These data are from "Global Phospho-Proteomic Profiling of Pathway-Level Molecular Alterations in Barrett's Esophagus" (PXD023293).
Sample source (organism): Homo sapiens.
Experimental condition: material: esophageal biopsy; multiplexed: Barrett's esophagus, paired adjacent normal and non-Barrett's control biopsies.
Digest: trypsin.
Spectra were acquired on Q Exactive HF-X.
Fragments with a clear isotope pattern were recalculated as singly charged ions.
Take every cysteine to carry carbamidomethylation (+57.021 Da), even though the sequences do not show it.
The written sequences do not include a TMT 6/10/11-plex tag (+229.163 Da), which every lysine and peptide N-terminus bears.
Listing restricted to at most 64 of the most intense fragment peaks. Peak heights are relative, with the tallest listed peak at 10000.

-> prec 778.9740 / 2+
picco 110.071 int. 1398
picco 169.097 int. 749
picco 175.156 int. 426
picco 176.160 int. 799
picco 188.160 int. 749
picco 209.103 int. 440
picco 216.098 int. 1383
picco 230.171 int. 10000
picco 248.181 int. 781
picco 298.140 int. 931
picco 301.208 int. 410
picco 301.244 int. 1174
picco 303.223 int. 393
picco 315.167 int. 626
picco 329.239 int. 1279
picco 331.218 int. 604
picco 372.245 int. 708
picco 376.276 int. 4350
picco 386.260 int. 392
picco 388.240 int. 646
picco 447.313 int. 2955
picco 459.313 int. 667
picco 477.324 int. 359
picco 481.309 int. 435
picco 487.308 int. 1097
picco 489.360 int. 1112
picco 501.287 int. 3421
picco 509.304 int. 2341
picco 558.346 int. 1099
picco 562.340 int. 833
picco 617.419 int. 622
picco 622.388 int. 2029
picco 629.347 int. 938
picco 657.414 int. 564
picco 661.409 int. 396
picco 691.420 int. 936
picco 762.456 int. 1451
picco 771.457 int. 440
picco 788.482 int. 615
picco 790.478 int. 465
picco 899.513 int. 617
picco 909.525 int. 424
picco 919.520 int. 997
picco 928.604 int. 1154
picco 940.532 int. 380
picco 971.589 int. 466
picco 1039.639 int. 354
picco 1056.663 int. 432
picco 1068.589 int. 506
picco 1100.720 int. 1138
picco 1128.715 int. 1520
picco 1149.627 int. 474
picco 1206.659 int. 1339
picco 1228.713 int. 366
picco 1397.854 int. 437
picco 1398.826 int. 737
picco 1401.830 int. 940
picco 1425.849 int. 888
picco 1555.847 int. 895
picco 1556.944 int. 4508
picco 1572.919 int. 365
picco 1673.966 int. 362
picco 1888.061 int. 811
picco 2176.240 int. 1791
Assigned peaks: 230.17 = intact tag, 301.24 = a1+, 329.24 = b1+, 376.28 = y1+, 386.26 = b2+, 489.36 = y2+, 501.29 = b3+, 617.42 = y3+, 629.35 = b4+, 928.60 = y6+, 940.53 = b7+, 1039.64 = y7-NH3+, 1056.66 = y7+, 1068.59 = b8+, 1228.71 = y9+, 1556.94 = precursor+
Best match: VGDQPTLQLK
Certainty: 0.99
Next best: none
Mods: only the fixed ones
Molecular formula: C64[13C]8H123N15[15N]2O20
Precursor mass error: -0.3 ppm
Intensity explained: 42%
Taxon: Homo sapiens
Order not shown by the fragments: P5-L7